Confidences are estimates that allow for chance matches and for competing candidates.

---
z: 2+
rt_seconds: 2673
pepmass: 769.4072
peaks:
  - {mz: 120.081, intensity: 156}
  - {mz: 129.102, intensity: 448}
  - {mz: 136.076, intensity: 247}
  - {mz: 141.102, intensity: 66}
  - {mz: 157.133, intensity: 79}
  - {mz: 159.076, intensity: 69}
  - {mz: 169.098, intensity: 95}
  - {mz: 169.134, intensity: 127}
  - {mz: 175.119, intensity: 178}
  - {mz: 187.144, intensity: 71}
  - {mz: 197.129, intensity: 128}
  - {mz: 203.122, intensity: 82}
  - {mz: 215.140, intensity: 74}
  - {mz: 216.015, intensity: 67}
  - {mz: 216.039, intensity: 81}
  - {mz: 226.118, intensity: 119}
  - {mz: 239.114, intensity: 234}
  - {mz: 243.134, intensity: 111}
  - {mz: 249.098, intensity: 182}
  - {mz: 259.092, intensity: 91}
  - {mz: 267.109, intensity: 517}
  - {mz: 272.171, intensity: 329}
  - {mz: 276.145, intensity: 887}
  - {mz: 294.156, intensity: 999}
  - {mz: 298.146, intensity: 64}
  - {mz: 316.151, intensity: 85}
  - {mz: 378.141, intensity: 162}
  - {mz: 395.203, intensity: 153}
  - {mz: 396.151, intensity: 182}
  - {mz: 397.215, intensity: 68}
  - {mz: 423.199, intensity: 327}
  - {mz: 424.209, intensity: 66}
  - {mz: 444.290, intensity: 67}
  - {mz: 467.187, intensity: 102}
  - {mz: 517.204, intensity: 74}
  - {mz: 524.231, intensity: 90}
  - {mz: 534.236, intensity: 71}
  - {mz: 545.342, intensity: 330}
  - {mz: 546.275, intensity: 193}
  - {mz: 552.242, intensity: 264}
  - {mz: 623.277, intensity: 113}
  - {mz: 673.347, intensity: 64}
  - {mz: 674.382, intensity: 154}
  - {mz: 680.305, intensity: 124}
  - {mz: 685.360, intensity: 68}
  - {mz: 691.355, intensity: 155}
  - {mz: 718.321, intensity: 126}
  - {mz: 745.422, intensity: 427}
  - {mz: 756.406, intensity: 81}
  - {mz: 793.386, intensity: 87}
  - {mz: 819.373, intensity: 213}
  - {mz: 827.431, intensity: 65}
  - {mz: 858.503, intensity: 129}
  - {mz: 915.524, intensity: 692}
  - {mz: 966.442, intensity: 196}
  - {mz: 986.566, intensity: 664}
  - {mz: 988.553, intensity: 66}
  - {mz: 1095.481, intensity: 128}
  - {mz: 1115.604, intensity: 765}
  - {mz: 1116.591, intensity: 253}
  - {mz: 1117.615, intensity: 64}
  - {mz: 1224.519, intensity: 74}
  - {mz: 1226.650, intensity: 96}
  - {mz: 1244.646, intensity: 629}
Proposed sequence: GVHEEAGLAETGRVL (90%)
Modifications: none
Theoretical neutral mass: 1536.7896 Da
Mass error: +6.6 ppm
Matched intensity: 68%
Cleavage: one end was not made by the enzyme
Matched peaks: 294.156 b3 | 276.145 b3-H2O | 1115.604 y11 | 915.524 y9 | 986.566 y10 | 1244.646 y12 | 267.109 int(HE) | 129.102 a2 | 745.422 y7 | 545.342 y5 | 423.199 b4 | 552.242 b5 | 239.114 int(HE-CO) | 249.098 int(HE-H2O) | 396.151 int(HEE) | 378.141 int(HEE-H2O) | 691.355 y13++ | 674.382 y6 | 395.203 a4 | 858.503 y8 | 680.305 b7 | 623.277 b6 | 467.187 int(HEEA) | 259.092 int(EE) | 793.386 b8 | 159.076 int(TG) | 444.290 y4

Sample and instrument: Sample conditions: material: conidial surface peptides (trypsin shaving); medium: potato dextrose agar. For digestion, trypsin was used. MS used: Q Exactive HF.